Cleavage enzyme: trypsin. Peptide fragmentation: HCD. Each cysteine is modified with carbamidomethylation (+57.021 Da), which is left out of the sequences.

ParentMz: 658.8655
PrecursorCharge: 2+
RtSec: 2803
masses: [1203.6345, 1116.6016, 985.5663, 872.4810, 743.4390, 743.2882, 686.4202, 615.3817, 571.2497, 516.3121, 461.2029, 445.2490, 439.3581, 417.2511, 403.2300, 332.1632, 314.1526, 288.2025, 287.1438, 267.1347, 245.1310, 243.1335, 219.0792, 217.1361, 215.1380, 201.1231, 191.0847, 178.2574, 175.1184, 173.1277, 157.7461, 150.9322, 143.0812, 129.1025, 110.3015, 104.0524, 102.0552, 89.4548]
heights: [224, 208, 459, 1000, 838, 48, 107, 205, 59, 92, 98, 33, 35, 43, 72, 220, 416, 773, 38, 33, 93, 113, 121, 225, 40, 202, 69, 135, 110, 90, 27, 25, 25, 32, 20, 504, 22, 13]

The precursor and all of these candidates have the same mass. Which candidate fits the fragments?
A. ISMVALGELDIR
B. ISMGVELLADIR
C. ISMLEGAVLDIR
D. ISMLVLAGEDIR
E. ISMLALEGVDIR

Answer: C
Ion types: b and y; matched: 9 for A, 8 for B, 14 for C, 10 for D and 10 for E.

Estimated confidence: 99%
Interpreted peaks: 175.1184 = y1 +R | 288.2025 = y2 +I | 403.2300 = y3 +D | 516.3121 = y4 +L | 615.3817 = y5 +V | 686.4202 = y6 +A | 743.4390 = y7 +G | 872.4810 = y8 +E | 985.5663 = y9 +L | 1116.6016 = y10 +M | 1203.6345 = y11 +S | 201.1231 = b2 +IS | 332.1632 = b3 +M | 445.2490 = b4 +L | 314.1526 = b3-H2O | 173.1277 = a2 | 417.2511 = a4 | 191.0847 = internal-SM-CO | 215.1380 = internal-LE-CO | 217.1361 = internal-ML-CO | 219.0792 = internal-SM | 243.1335 = internal-LE | 245.1310 = internal-ML | 461.2029 = internal-SMLE | 102.0552 = imm. E | 104.0524 = imm. M